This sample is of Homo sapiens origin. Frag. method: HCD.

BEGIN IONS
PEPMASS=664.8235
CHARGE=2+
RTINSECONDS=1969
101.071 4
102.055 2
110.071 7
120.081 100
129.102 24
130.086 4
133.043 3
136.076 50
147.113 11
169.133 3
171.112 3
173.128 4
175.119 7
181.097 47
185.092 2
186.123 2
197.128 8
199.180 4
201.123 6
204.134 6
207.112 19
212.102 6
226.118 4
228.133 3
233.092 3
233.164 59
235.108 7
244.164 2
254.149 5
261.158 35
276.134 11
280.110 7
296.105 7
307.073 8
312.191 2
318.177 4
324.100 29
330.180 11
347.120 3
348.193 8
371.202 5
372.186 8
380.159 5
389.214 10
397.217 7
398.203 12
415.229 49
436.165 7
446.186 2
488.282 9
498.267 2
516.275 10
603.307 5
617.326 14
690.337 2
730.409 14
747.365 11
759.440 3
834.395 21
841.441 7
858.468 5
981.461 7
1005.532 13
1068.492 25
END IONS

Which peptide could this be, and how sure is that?
FLSFSGSDVQNK
Estimated probability: 90%

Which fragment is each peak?
120.08,immonium F
233.16,a2
261.16,b2
1068.49,b10
129.10,y1-H2O
834.40,y8
207.11,int SF-CO
330.18,b3-H2O
747.37,y7
147.11,y1
389.21,y3
488.28,y4
372.19,y3-NH3
348.19,b3
981.46,y9
235.11,int SF
201.12,int LS
371.20,y3-H2O
603.31,y5
130.09,y1-NH3
101.07,immonium Q
173.13,int LS-CO
228.13,int VQ
347.12,int SGSD
690.34,y6
Looks chimeric with: YC[+57.0215]FQITTPNGK, 2+, precursor 664.82. Ions: y2 204.13, y3 318.18, b2 324.10, y4 415.23, y5 516.28, y6 617.33, y7 730.41, y8 858.47, y9 1005.53